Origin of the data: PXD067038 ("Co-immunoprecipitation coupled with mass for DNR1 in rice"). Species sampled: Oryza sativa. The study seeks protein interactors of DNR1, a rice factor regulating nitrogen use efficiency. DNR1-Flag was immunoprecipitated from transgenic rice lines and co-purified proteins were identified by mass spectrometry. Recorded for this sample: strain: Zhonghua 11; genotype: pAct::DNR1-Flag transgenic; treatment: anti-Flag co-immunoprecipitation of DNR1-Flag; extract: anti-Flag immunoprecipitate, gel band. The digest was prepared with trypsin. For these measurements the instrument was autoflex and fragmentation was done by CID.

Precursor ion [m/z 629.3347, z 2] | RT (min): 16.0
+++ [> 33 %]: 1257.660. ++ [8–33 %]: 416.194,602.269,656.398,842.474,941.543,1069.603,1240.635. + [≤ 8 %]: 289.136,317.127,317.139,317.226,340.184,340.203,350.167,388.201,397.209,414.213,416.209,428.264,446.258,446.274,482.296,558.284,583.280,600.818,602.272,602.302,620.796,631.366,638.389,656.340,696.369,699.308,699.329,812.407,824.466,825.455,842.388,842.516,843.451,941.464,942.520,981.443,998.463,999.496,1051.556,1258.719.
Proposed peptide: [Carbamidomethyl]-MQVWPIEGIK
Assignment confidence: good
Could also be: none
Modifications: carbamidomethylation on the N-terminus | Formula: C58H92N14O15S | Measured neutral mass: 1256.655 Da | Residues the ladder does not order: I9-K10
Fragment assignments: a2 at 289.14, b2 at 317.13, int PIE at 340.18, a3 at 388.20, int PIEG at 397.21, int QVW at 414.21, b3 at 416.19, y4 at 446.26, b4 at 602.27, y6-H2O at 638.39, y6 at 656.40, b5 at 699.33, b6 at 812.41, y7-H2O at 824.47, y7-NH3 at 825.46, y7 at 842.47, b7 at 941.46, y8 at 941.54, b8-NH3 at 981.44, b8 at 998.46, y9 at 1069.60, p at 1257.66